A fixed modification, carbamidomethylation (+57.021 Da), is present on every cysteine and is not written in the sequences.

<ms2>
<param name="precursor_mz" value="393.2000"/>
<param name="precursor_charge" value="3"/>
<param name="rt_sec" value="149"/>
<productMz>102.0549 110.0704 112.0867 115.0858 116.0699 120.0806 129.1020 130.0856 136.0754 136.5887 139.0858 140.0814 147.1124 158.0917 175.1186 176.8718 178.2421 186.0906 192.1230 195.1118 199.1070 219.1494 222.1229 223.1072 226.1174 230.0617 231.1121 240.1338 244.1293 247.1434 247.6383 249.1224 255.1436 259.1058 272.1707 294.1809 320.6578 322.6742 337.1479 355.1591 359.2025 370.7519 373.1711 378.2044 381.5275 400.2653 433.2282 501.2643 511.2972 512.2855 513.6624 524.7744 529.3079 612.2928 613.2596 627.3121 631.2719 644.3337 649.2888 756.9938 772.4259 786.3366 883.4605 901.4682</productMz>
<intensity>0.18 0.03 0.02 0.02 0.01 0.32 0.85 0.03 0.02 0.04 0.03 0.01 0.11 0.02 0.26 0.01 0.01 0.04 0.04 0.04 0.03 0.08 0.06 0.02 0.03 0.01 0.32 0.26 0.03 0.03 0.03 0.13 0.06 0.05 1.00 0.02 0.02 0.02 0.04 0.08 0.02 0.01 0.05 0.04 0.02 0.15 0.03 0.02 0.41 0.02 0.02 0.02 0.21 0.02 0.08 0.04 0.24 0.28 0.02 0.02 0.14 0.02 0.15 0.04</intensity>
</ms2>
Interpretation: EFEKDEKPR (prob. 0.99)
Modified residues: none | Calculated mass: 1176.5775 Da | Precursor error: +0.6 ppm | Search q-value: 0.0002 | Observed mass: 1176.578 Da
Peak assignments: a1 102.0549, immonium R-NH3 112.0867, immonium F 120.0806, y2++ 136.5887, y1-NH3 158.0917, y1 175.1186, y3-NH3++ 192.1230, int KD 244.1293, a2 249.1224, y2-NH3 255.1436, b2-H2O 259.1058, y2 272.1707, y5++ 322.6742, int EKD-H2O 355.1591, int EKD 373.1711, y6-NH3++ 378.2044, y3 400.2653, int KDEK 501.2643, y4-H2O 511.2972, y4-NH3 512.2855, y8++ 524.7744, y4 529.3079, y5-NH3 627.3121, b5-H2O 631.2719, y5 644.3337, b5 649.2888, y6 772.4259, y7-H2O 883.4605, y7 901.4682

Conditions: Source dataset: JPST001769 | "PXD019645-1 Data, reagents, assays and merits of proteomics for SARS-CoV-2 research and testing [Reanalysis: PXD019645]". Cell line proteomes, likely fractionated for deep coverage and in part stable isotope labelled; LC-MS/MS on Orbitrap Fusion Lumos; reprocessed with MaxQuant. Digested with trypsin. MS instrument: Orbitrap Fusion Lumos.